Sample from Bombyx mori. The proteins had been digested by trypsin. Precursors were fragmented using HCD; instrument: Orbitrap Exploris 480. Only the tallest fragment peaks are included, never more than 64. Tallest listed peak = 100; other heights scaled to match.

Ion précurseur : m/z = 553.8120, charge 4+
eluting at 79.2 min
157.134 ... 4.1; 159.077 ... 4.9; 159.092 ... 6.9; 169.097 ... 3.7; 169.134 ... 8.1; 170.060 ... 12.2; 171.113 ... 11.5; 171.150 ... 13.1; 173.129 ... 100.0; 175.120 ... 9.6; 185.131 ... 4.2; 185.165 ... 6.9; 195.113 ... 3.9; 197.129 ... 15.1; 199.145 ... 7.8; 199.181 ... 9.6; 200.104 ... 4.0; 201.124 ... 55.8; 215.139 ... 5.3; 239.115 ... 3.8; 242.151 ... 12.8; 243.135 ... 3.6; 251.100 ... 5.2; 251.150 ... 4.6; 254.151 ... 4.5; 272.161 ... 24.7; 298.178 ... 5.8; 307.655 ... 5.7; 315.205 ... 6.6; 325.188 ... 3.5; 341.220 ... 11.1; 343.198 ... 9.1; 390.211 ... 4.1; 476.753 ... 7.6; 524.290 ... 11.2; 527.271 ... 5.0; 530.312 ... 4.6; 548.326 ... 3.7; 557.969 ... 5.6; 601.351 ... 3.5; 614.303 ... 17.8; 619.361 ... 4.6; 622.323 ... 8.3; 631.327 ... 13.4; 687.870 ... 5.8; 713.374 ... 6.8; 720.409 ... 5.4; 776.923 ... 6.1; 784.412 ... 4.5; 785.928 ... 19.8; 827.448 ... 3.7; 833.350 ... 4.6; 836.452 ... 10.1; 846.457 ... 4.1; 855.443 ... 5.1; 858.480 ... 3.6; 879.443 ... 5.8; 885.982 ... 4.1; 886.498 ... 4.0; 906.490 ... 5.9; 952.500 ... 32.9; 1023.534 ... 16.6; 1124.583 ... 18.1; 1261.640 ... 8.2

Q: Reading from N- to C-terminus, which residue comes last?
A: Arginine (R)

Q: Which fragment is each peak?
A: 157.134 (int. LA-CO), 169.097 (int. AP), 169.134 (int. PV-CO), 171.113 (int. AV), 171.150 (int. VV-CO), 173.129 (a(2)), 175.120 (y(1)), 185.131 (int. LA), 197.129 (int. PV), 199.145 (int. VV), 201.124 (b(2)), 239.115 (int. HT), 242.151 (int. AAV), 251.150 (int. LH), 254.151 (b(3)-H2O), 272.161 (b(3)), 298.178 (int. VTP), 307.655 (y(5)^2), 315.205 (a(4)), 325.188 (b(4)-H2O), 341.220 (int. AAVV), 343.198 (b(4)), 390.211 (y(3)), 476.753 (y(9)^2), 524.290 (y(15)^3), 527.271 (y(4)), 557.969 (y(16)^3), 614.303 (y(5)), 619.361 (int. PVLHTA), 622.323 (y(12)-H2O^2), 631.327 (y(12)^2), 687.870 (y(13)^2), 713.374 (y(6)), 776.923 (y(15)-H2O^2), 784.412 (y(7)), 785.928 (y(15)^2), 827.448 (y(16)-H2O^2), 836.452 (y(16)^2), 855.443 (y(8)), 885.982 (y(17)^2), 952.500 (y(9)), 1023.534 (y(10)), 1124.583 (y(11)), 1261.640 (y(12))

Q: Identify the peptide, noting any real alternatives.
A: {"SLAAVVTPVLHTAPAAVSHQSR": "99%"}